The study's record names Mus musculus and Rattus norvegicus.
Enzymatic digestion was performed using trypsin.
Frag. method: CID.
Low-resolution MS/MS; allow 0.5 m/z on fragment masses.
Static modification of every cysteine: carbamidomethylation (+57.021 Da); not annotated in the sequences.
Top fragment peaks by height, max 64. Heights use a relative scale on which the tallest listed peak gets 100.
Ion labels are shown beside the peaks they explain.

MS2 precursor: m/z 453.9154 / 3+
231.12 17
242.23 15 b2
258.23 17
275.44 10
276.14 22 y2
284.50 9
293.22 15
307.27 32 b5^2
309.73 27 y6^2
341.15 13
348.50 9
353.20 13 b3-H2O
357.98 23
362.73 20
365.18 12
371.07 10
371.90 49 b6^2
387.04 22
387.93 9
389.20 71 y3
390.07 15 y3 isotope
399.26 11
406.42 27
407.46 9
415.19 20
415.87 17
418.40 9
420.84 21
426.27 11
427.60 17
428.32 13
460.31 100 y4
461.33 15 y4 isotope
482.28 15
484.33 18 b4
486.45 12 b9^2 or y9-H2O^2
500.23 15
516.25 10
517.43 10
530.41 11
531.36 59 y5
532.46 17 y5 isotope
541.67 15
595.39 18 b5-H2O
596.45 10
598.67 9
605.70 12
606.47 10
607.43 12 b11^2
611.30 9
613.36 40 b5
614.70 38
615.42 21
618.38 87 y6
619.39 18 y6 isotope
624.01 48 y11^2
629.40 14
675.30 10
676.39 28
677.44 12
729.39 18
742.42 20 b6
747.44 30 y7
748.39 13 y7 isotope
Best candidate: LKELEESAAIQ(deam)K
Confidence: firm
Alternatives: none in contention
Mods: deamidation on Q11
Precursor mass error: -3.6 ppm
Share of listed intensity explained: 55%
Observed mass: 1358.724 Da
Order not fixed by the main ion series: E3-L4